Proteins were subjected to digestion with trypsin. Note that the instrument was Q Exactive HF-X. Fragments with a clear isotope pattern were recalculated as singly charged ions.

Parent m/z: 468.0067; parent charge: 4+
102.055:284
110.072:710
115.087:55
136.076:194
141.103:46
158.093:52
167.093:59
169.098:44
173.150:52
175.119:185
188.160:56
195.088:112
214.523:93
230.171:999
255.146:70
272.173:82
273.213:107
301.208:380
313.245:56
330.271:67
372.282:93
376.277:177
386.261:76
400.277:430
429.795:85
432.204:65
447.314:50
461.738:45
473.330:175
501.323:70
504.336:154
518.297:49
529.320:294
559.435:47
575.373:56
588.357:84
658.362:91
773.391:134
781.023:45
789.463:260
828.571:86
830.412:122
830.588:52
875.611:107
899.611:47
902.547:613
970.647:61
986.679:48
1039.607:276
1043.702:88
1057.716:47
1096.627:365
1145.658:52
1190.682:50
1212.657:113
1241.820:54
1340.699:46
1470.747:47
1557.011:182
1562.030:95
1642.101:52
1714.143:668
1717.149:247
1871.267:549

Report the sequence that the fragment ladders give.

The neutral mass of the precursor (m/z 468.0067, 4+) is 1867.998 Da.

Starting from water plus a proton (19.018), the y series reads from the C-terminus:
y1 175.119: +156.101 = R
y2 272.173: +97.054 = P
y3 432.204: +160.031 = C(+57.02)
y4 789.463: +357.259 = K(+229.16)
y5 902.547: +113.084 = L/I
y6 1039.607: +137.060 = H
y7 1096.627: +57.020 = G
y9 1340.699: +244.072 = a gap that fits D + E, or M(+15.99) + P (order open)
Gap between the last y ion and the whole peptide (MH+): 528.31 = a gap of unknown composition

b ions: N-terminus first, starting mass one proton (1.007):
b1 301.208: +300.201 = A with the terminal +229.16
b2 400.277: +99.069 = V
b3 529.320: +129.043 = E
b4 658.362: +129.042 = E
b5 773.391: +115.029 = D
b6 830.412: +57.021 = G

The matching sequence is (+229.16)-AVEEDGHLK(+229.16)C(+57.02)PR, which has a calculated mass of 1867.998 Da. These steps cannot tell L from I.

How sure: 0.99
Fragment assignments:
imm E	102.055
imm H	110.072
y1-NH3	158.093
internal GH-CO	167.093
y1	175.119
internal GH	195.088
cleaved tag	230.171
y2-NH3	255.146
y2	272.173
a1	273.213
b1	301.208
a2	372.282
b2	400.277
y3	432.204
a3	501.323
internal K(+229.16)C(+57.02)	518.297
b3	529.320
b4	658.362
b5	773.391
y4	789.463
b6	830.412
y5	902.547
y6	1039.607
y7	1096.627
y9	1340.699